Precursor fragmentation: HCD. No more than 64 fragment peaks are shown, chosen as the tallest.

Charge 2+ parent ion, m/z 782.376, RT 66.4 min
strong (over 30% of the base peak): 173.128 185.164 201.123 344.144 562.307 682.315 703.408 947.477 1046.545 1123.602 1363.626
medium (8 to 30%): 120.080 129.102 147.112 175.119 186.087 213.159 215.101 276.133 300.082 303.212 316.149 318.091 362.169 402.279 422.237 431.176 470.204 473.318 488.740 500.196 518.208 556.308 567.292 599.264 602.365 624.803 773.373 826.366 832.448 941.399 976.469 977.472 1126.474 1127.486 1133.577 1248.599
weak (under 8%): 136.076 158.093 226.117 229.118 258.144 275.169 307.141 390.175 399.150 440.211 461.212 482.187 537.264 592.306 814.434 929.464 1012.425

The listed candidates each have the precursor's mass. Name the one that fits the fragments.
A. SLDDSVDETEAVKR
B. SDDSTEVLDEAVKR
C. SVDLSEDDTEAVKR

The answer is A. Ion matches (b and y): 19 for A, 6 for B and 6 for C.

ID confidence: confident
Marked peaks: 158.093 y1-17, 173.128 a2, 175.119 y1, 201.123 b2, 215.101 internal VD, 229.118 internal LD, 300.082 internal DDS-18, 303.212 y2, 316.149 b3, 318.091 internal DDS, 344.144 internal LDD, 402.279 y3, 431.176 b4, 473.318 y4, 500.196 b5-18, 518.208 b5, 567.292 y10^2+, 599.264 b6-18, 602.365 y5, 624.803 y11^2+, 682.315 y12^2+, 703.408 y6, 773.373 precursor-18^2+, 814.434 y7-18, 832.448 y7, 929.464 y8-18, 947.477 y8, 1046.545 y9, 1133.577 y10, 1248.599 y11, 1363.626 y12